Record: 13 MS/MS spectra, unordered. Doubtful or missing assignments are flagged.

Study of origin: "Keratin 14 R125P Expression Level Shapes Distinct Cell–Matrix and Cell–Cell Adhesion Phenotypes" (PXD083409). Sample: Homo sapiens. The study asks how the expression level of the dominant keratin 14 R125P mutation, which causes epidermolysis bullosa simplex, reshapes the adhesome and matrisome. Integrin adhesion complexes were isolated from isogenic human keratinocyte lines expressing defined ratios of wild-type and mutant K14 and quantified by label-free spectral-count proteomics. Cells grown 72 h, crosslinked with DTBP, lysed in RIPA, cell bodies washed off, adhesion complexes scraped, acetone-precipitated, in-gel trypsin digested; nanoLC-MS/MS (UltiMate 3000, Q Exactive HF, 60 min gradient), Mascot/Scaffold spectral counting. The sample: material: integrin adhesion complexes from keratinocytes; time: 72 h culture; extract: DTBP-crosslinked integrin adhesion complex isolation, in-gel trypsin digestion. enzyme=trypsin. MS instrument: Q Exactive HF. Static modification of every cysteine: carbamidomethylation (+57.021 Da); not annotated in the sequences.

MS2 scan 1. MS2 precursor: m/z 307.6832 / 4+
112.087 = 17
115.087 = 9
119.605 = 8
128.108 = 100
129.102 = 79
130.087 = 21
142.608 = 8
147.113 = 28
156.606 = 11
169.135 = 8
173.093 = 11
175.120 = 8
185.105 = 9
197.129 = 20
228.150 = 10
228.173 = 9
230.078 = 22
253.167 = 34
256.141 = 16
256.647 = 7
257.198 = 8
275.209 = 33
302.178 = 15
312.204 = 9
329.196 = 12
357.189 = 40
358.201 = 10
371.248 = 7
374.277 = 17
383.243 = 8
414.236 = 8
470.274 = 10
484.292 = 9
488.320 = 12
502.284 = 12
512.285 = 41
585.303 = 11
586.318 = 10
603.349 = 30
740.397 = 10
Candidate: (ac)-LRAEIDNVKK
Estimated confidence: probable
Other candidates: n/a
Chemical formula: C53H94N16O17
Backbone bonds with an ion: 8 of 9
Order taken from the database: L1-R2
Fragment matches:
mz,ion
147.11,y1 +K
275.21,y2 +K
374.28,y3 +V
488.32,y4 +N
603.35,y5 +D
302.18,y5^2
312.20,b2 +(ac)-LR
156.61,b2^2
383.24,b3 +A
512.29,b4 +E
256.65,b4^2
740.40,b6 +ID
129.10,y1-H2O
130.09,y1-NH3
257.20,y2-H2O
586.32,y5-NH3
414.24,y7-H2O^2
128.11,a1
484.29,a4
228.17,int. VK
230.08,int. DN
357.19,int. RAE
470.27,int. RAEI
112.09,imm. R-NH3

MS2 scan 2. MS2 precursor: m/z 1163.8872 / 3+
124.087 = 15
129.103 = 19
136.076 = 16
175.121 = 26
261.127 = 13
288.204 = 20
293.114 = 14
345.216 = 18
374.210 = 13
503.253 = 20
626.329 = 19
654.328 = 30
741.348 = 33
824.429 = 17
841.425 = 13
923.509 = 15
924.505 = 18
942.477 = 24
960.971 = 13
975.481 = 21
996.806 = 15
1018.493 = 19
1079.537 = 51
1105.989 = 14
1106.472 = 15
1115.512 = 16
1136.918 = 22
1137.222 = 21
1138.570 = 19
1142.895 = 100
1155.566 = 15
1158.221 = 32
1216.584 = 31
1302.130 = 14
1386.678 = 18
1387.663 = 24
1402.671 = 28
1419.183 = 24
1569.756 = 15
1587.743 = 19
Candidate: YPIEHGIITNW(ox)DDM(ox)EKIWHHTFYNELR
Estimated confidence: unlikely
Other candidates: n/a
Fragment matches:
mz,ion
175.12,y1 +R
288.20,y2 +L
841.43,y6
942.48,y7 +T
1079.54,y8 +H
1216.58,y9 +H
1402.67,y10 +W
261.13,b2 +YP
374.21,b3 +I
503.25,b4 +E
923.51,b8
1138.57,b10 +TN
1158.22,precursor-NH3^3
136.08,imm. Y
924.51,b8+i

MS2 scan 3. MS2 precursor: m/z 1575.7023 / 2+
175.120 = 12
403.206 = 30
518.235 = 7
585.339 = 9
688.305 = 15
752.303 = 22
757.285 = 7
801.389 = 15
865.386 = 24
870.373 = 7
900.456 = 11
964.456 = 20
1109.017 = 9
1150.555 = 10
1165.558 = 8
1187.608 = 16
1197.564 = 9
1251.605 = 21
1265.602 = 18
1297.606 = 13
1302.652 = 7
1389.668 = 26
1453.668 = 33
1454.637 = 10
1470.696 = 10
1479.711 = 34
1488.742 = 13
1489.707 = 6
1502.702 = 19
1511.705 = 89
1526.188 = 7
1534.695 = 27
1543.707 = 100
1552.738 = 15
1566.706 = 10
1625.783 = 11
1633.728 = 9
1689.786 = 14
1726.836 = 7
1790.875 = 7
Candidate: MFFDAELSQM(diox)QTHVSDTSVVLSM(ox)DNNR
Estimated confidence: unlikely
Other candidates: M(diox)FFDAELSQMQTHVSDTSVVLSM(ox)DNNR - unlikely
Localization is not certain.
Fragment matches (first sequence):
mz,ion
175.12,y1 +R
403.21,y3 +NN
518.24,y4 +D
752.30,y6 +SM(ox)
865.39,y7 +L
964.46,y8 +V
1150.56,y10 +SV
1251.61,y11 +T
1453.67,y13 +SD
1552.74,y14 +V
1689.79,y15 +H
688.31,y6-CH4SO
801.39,y7-CH4SO
900.46,y8-CH4SO
1187.61,y11-CH4SO
1389.67,y13-CH4SO
1488.74,y14-CH4SO
1726.84,y16-CH4SO
1543.71,precursor-CH4SO^2
1566.71,precursor-H2O^2

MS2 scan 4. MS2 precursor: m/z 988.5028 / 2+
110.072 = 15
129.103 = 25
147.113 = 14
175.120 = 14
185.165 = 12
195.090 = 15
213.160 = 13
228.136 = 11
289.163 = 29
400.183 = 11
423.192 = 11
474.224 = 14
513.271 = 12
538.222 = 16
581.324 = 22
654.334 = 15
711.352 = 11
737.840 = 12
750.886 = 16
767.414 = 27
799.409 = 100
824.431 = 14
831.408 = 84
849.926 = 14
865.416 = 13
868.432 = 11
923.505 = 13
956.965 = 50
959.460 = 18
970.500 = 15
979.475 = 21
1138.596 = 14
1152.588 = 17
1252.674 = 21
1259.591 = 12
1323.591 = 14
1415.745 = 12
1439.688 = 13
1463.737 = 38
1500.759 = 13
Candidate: VDINAPDVGVQGPDW(ox)HLK
Estimated confidence: unlikely
Other candidates: n/a
Fragment matches:
mz,ion
147.11,y1 +K
868.43,y7
1152.59,y10 +GVQ
1463.74,y13 +PDV
513.27,b5
824.43,b8 +PDV
129.10,y1-H2O
581.32,y4-H2O
979.48,y8-NH3
110.07,imm. H

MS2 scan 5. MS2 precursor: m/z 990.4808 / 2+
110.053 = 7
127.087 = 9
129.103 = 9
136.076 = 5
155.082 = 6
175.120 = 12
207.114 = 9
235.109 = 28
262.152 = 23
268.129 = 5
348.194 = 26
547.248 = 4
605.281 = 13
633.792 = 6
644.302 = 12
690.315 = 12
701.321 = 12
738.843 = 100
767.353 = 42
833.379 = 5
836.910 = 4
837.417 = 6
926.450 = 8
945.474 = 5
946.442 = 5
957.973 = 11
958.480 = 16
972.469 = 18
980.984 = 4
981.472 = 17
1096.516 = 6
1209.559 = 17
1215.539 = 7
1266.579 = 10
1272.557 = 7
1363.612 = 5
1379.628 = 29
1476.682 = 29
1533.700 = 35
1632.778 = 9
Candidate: SFIVGPP(ox)GP(ox)P(ox)GPQGPP(ox)GDSR
Estimated confidence: likely
Other candidates: n/a
Fragment matches:
mz,ion
175.12,y1 +R
262.15,y2 +S
547.25,y5 +P(ox)GD
644.30,y6 +P
701.32,y7 +G
1096.52,y11
1209.56,y12 +P(ox)
605.28,y12^2
1266.58,y13 +G
633.79,y13^2
1379.63,y14 +P(ox)
690.32,y14^2
1476.68,y15 +P
738.84,y15^2
1533.70,y16 +G
767.35,y16^2
1632.78,y17 +V
235.11,b2 +SF
348.19,b3 +I
207.11,a2
981.47,precursor-H2O^2
127.09,int. GP-CO
155.08,int. GP
268.13,int. GPP(ox)

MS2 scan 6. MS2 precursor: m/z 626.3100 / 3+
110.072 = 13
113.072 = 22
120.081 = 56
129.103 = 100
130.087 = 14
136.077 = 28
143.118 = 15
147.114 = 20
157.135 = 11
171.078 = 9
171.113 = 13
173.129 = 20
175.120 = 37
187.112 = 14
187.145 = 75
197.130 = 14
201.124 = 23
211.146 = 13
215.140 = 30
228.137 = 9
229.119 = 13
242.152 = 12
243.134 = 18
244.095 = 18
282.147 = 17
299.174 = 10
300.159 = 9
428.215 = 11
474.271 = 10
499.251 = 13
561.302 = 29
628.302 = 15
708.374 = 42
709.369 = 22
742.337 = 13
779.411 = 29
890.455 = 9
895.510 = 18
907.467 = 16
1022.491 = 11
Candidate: (ac)-QTNLENLDQAFSVAER
Estimated confidence: probable
Other candidates: n/a
Chemical formula: C79H125N23O30
Backbone bonds with an ion: 11 of 15
Order taken from the database: T2-L4, V13-E15
Fragment matches:
mz,ion
175.12,y1 +R
474.27,y4 +VAE
561.30,y5 +S
708.37,y6 +F
779.41,y7 +A
907.47,y8 +Q
1022.49,y9 +D
171.08,b1 +(ac)-Q
499.25,b4 +TNL
628.30,b5 +E
742.34,b6 +N
282.15,int. VAE-H2O
300.16,int. VAE
428.22,int. LDQA
120.08,imm. F

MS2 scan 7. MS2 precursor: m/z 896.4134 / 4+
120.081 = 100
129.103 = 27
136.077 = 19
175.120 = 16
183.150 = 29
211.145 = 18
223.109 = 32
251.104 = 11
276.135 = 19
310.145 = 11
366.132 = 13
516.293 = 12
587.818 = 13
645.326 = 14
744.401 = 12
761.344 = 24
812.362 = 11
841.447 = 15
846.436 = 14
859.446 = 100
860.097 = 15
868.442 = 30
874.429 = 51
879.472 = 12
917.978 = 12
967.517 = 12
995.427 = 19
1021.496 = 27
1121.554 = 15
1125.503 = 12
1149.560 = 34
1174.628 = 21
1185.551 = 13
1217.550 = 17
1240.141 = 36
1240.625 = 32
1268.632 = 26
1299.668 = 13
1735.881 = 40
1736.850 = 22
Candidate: FRCPEALFQPSFLGM(ox)ESCGIHETTFNSIM(diox)K
Estimated confidence: unlikely
Other candidates: n/a
Fragment matches:
mz,ion
310.15,y2 +M(diox)K
995.43,y17^2
1125.50,y19^2 +FL
1217.55,y21^2 +PS
761.34,b6
874.43,b7 +L
1021.50,b8 +F
1149.56,b9 +Q
129.10,y1-H2O
1185.55,y21-CH4SO^2
846.44,a7
120.08,imm. F

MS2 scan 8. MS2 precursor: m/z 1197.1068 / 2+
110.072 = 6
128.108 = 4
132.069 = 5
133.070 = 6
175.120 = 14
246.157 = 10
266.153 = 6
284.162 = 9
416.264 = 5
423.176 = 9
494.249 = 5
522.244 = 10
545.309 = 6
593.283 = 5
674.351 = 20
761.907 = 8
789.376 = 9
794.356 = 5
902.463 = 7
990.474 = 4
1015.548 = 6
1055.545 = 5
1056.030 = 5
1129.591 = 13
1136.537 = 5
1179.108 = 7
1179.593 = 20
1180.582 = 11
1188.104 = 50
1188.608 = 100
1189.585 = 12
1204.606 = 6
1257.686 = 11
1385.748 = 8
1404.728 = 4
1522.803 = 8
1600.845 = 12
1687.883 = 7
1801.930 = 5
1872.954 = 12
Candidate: (ac)-LQLEETDHQKNLLDEELQR
Estimated confidence: probable
Other candidates: n/a
Chemical formula: C101H165N29O38
Backbone bonds with an ion: 12 of 18
Order taken from the database: L1-Q2, L3-D7, L17-Q18
Fragment matches:
mz,ion
175.12,y1 +R
416.26,y3 +LQ
545.31,y4 +E
674.35,y5 +E
789.38,y6 +D
902.46,y7 +L
1015.55,y8 +L
1129.59,y9 +N
1257.69,y10 +K
1385.75,y11 +Q
1522.80,y12 +H
761.91,y12^2
284.16,b2 +(ac)-LQ
1136.54,b9
990.47,y16-NH3^2
266.15,b2-H2O
128.11,a1
1188.10,precursor-H2O^2
110.07,imm. H
1188.61,precursor-H2O^2+i

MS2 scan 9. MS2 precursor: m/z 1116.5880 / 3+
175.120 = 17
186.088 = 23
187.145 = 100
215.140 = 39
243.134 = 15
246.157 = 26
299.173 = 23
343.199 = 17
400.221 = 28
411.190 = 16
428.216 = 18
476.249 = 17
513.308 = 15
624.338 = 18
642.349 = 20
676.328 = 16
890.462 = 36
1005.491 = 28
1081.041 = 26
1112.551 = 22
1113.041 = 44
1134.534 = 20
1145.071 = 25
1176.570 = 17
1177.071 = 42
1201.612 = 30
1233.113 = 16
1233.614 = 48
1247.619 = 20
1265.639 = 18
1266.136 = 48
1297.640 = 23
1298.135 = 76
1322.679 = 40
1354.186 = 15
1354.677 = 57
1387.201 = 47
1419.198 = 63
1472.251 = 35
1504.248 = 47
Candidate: RTLQGLEIELQSQLSMKAALEDTLAETEAR as its M+3 isotope
Estimated confidence: possible
Other candidates: RTLQ(deam)GLEIELQSQLSMKAALEDTLAETEAR as its M+2 isotope - unlikely; RTLQGLEIELQSQ(deam)LSMKAALEDTLAETEAR as its M+2 isotope - unlikely; RTLQGLEIELQ(deam)SQLSMKAALEDTLAETEAR as its M+2 isotope - unlikely
Deamidation and a 13C precursor both add about 1 Da.
Fragment matches (first sequence):
mz,ion
175.12,y1 +R
246.16,y2 +A
476.25,y4 +TE
676.33,y6 +AE
890.46,y8 +TL
1005.49,y9 +D
1134.53,y10 +E
1247.62,y11 +L
1265.64,y23-NH3^2
1266.14,y23-NH3^2+i

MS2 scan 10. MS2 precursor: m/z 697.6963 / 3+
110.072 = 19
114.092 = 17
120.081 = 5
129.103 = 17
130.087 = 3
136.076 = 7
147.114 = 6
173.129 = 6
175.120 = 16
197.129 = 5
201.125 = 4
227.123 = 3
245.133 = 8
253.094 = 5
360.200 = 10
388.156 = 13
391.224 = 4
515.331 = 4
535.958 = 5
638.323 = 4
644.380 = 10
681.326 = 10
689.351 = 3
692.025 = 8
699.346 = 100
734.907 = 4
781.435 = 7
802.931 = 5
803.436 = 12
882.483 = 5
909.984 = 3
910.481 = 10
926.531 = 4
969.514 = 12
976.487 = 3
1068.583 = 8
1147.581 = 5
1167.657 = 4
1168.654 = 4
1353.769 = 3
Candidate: (ac)-VMDVHDGKVVSTHEQVLR
Estimated confidence: probable
Other candidates: n/a
Chemical formula: C89H147N27O29S
Backbone bonds with an ion: 11 of 17
Order taken from the database: V1-M2, H5-K8, Q15-L17
Fragment matches:
mz,ion
175.12,y1 +R
515.33,y4 +QVL
644.38,y5 +E
781.44,y6 +H
391.22,y6^2
882.48,y7 +T
969.51,y8 +S
1068.58,y9 +V
1167.66,y10 +V
802.93,y14^2
909.98,y16^2 +DV
388.16,b3 +(ac)-VMD
114.09,a1
245.13,a2
692.03,precursor-NH3^3
110.07,imm. H
1168.65,y10+i

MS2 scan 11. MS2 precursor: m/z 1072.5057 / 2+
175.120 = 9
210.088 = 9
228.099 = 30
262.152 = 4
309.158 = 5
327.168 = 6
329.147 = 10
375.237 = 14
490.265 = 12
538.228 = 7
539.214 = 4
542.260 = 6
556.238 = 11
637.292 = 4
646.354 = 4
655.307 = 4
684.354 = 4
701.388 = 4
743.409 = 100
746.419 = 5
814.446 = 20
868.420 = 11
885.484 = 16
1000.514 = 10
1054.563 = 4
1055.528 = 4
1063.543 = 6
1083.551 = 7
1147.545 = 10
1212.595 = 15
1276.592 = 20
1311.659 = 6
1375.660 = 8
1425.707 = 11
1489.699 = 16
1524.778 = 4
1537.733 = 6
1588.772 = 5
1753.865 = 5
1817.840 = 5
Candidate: unknown

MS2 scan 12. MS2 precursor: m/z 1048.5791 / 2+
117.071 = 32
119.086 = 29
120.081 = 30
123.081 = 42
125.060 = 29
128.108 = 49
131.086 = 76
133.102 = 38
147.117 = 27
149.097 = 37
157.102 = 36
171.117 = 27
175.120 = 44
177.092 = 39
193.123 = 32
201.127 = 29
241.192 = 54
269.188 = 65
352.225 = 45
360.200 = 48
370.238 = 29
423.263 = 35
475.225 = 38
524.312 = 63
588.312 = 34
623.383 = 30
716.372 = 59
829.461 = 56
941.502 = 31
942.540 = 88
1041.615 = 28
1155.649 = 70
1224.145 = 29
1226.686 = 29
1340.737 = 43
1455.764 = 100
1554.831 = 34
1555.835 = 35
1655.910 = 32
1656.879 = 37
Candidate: (ac)-ILTATVDNANVLLQIDNAR
Estimated confidence: likely
Other candidates: n/a
Fragment matches:
mz,ion
175.12,y1 +R
360.20,y3 +NA
475.23,y4 +D
588.31,y5 +I
716.37,y6 +Q
829.46,y7 +L
942.54,y8 +L
1041.62,y9 +V
1155.65,y10 +N
1226.69,y11 +A
1340.74,y12 +N
1455.76,y13 +D
1554.83,y14 +V
269.19,b2 +(ac)-IL
370.24,b3 +T
941.50,b9
352.23,b3-H2O
423.26,b4-H2O
524.31,b5-H2O
623.38,b6-H2O
128.11,a1
241.19,a2
1555.84,y14+i

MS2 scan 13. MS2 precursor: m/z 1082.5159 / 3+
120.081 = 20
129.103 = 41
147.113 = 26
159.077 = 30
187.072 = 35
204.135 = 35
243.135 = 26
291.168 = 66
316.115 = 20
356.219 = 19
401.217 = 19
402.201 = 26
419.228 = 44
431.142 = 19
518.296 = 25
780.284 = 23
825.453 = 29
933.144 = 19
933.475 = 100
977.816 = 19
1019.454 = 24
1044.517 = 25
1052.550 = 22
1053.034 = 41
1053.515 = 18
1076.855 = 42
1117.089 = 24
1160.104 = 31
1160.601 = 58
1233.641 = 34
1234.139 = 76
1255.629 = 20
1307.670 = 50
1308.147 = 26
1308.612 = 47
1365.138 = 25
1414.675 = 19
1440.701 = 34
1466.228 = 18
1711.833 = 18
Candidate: DAEDW(ox)FFSKTEELNREVATNSELVQSGK
Estimated confidence: possible
Other candidates: n/a
Fragment matches:
mz,ion
147.11,y1 +K
204.14,y2 +G
291.17,y3 +S
419.23,y4 +Q
518.30,y5 +V
1160.10,y21^2
1233.64,y22^2 +F
187.07,b2 +DA
316.12,b3 +E
431.14,b4 +D
780.28,b6 +W(ox)F
129.10,y1-H2O
401.22,y4-H2O
402.20,y4-NH3
159.08,a2
243.14,int. EL
120.08,imm. F
1160.60,y21^2+i
1234.14,y22^2+i